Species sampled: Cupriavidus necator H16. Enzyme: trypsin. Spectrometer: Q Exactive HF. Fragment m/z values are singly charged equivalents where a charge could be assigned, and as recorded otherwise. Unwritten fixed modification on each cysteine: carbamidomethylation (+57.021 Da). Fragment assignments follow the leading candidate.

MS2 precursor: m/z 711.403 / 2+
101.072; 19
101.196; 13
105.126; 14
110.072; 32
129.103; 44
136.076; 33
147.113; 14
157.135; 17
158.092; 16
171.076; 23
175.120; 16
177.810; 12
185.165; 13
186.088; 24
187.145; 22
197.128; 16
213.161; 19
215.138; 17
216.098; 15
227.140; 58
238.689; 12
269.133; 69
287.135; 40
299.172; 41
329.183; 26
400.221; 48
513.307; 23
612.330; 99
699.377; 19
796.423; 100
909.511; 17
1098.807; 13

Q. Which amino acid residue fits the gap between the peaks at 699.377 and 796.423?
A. Observed 97.046, residue mass 97.053, matched to proline (P).

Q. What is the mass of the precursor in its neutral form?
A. Computed: 1420.791 Da. Method: (m/z − 1.00728) × 2.

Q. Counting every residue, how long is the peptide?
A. The peptide has 14 residues.

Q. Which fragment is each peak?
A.
147.113  y1 +K
612.330  y6
699.377  y7 +S
796.423  y8 +P
909.511  y9 +L
215.138  b2 +LT
329.183  b3 +N
400.221  b4 +A
513.307  b5 +L
129.103  y1-H2O
197.128  b2-H2O
187.145  a2
158.092  int NA-CO
186.088  int NA
216.098  int TN
287.135  int TNA
299.172  int NAL

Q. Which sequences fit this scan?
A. LTNALLPSPPVDGK
Conf.: 99%

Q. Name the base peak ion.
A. The annotation at m/z 796.423 is y8, which stands for the last 8 residues (PSPPVDGK), charge 1+.

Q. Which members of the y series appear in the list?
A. y1, y6, y7, y8 and y9.

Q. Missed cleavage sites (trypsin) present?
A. Missed sites: 0.